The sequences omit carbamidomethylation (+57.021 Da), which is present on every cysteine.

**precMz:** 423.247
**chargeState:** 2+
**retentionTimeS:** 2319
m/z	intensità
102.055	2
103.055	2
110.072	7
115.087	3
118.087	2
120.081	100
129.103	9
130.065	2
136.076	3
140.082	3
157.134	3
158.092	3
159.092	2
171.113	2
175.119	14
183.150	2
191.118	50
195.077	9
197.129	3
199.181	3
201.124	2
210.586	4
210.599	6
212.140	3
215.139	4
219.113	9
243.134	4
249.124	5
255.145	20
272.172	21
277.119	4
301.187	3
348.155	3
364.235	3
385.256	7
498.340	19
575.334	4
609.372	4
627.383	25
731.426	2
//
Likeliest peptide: AFELIPR (0.99)
Modifications: none
Observed mass: 844.479 Da
Order not shown by the fragments: A1-F2
Peak labels: 120.081 (F immonium) | 191.118 (a2) | 627.383 (y5) | 272.172 (y2) | 255.145 (y2-NH3) | 498.340 (y4) | 175.119 (y1) | 219.113 (b2) | 385.256 (y3) | 249.124 (internal FE-CO) | 609.372 (y5-H2O) | 277.119 (internal FE) | 243.134 (internal EL) | 215.139 (internal EL-CO) | 158.092 (y1-NH3) | 348.155 (b3) | 102.055 (E immonium)

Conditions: The sample under study is from Macrostomum lignano. The sample: strain: DV1. Proteolytic enzyme: trypsin. Which instrument and fragmentation? Q Exactive and HCD.